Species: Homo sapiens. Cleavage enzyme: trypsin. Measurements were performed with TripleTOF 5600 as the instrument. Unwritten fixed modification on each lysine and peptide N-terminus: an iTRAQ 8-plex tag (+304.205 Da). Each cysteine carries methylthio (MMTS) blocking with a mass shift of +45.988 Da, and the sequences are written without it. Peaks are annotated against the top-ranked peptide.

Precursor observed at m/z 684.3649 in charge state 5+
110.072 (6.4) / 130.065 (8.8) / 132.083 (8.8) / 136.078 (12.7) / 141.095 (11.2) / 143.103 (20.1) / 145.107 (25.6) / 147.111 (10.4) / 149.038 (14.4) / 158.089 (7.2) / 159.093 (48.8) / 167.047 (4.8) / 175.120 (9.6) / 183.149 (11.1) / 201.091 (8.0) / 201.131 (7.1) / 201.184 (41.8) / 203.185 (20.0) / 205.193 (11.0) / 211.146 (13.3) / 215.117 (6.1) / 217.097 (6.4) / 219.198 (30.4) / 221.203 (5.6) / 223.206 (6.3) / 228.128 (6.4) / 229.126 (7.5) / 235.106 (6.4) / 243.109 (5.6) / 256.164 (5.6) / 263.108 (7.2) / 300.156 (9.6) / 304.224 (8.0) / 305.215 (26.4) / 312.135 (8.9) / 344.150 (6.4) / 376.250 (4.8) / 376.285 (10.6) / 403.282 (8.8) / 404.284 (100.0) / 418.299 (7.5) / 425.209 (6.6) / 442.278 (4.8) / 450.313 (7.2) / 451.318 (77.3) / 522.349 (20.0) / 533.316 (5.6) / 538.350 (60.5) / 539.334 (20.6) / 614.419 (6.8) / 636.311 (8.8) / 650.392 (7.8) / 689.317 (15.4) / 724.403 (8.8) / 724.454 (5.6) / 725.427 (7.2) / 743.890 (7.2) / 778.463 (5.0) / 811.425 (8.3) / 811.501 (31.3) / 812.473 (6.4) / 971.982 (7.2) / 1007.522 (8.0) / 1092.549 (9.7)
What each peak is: y1 at 451.318, y2 at 522.349, y6 at 778.463, b3 at 636.311, b8^2+ at 743.890, b12^2+ at 971.982, b13^2+ at 1007.522
Peptide: SEDSTKDDIDLDALAAEIEGAGAAK, high
Formula: C124[13C]21H241N36[15N]3O54 | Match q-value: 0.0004 | Source protein: Eukaryotic translation initiation factor 5B (EIF5B, O60841) | Location: 9-33 | Species: Homo sapiens | Measured neutral mass: 3416.788 Da | Order not fixed by the main ion series: S1-D3, S4-D8, I9-D12, L14-E19, G20-A23